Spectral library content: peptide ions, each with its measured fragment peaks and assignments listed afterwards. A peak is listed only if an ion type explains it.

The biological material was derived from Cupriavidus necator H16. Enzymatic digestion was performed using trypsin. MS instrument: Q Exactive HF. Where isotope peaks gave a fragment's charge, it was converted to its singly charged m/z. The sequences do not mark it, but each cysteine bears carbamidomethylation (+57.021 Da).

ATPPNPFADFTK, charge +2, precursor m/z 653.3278
101.107 : 67 "Imm-K", 120.081 : 999 "Imm-F", 129.102 : 815 "y1-H2O", 130.086 : 657 "y1-NH3", 145.097 : 410 "a2", 147.113 : 883 "y1"
155.082 : 127 "b2-H2O", 167.117 : 69 "internal-PP-CO", 173.092 : 252 "b2", 184.108 : 190 "internal-PN-CO", 187.071 : 64 "internal-AD", 195.113 : 186 "internal-PP"
212.103 : 818 "internal-PN", 230.151 : 103 "y2-H2O", 248.161 : 449 "y2", 252.134 : 82 "b3-H2O", 309.156 : 580 "internal-PPN", 316.169 : 71 "internal-PFA"
395.230 : 253 "y3", 431.193 : 147 "internal-PFAD", 510.252 : 92 "y4", 567.285 : 171 "y10++", 581.294 : 151 "y5", 624.313 : 98 "internal-PPNPFA"
642.284 : 67 "internal-PNPFAD", 728.361 : 99 "y6", 825.414 : 780 "y7", 939.454 : 178 "y8", 1036.518 : 427 "y9", 1133.564 : 208 "y10"
Confidence: confident

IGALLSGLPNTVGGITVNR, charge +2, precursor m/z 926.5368
157.134 : 19 "internal-AL-CO", 171.113 : 172 "b2", 175.119 : 60 "y1", 185.129 : 31 "internal-AL", 199.181 : 28 "internal-LL-CO", 201.123 : 30 "internal-LS"
212.104 : 19 "internal-PN", 227.176 : 35 "internal-LL", 240.134 : 73 "internal-LSG-H2O", 242.150 : 519 "b3", 258.146 : 60 "internal-LSG", 289.162 : 52 "y2"
327.240 : 181 "a4", 329.182 : 40 "internal-GGIT", 355.234 : 200 "b4", 371.230 : 40 "internal-LLSG", 388.230 : 26 "y3", 489.279 : 61 "y4"
584.374 : 37 "a7", 594.366 : 67 "b7-H2O", 612.371 : 120 "b7", 716.409 : 137 "y7", 815.471 : 52 "y8", 916.517 : 26 "y9"
1109.610 : 22 "y11-H2O", 1110.600 : 54 "y11-NH3", 1127.617 : 999 "y11", 1240.698 : 72 "y12", 1297.730 : 113 "y13", 1384.753 : 359 "y14"
1497.852 : 67 "y15"
Confidence: confident